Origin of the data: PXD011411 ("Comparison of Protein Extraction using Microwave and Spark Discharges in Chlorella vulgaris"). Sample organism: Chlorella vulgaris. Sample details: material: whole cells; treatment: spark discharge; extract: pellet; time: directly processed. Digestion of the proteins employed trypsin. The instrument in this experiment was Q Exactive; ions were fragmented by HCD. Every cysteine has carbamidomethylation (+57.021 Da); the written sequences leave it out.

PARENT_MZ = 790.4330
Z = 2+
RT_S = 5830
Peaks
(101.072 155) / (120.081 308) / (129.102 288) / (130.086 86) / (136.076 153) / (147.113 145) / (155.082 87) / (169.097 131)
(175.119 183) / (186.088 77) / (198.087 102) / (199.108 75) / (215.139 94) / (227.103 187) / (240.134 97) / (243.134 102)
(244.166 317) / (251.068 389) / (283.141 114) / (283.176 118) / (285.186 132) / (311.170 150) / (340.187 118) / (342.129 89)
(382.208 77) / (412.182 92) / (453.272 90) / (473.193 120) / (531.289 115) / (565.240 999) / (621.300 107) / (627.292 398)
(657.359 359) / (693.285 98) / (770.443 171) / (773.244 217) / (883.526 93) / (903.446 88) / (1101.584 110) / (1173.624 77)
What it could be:
#1 IEDPELILPGQEVK (high)
Mods: none
Molecular formula: C71H118N16O24
Calculated mass: 1578.8505 Da
Precursor mass error: +0.6 ppm
Bond coverage: 5 of 13
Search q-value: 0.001
Protein match: Uncharacterized protein (D9Q98_003391, A0A9D4YZD9)
Position in protein: 283-296
Organism: Chlorella vulgaris
Specificity: one end was not made by the enzyme
Assigned peaks: 101.072 = Q immonium, 129.102 = y1-H2O, 130.086 = y1-NH3, 147.113 = y1, 215.139 = a2, 243.134 = b2, 657.359 = y6, 770.443 = y7, 883.526 = y8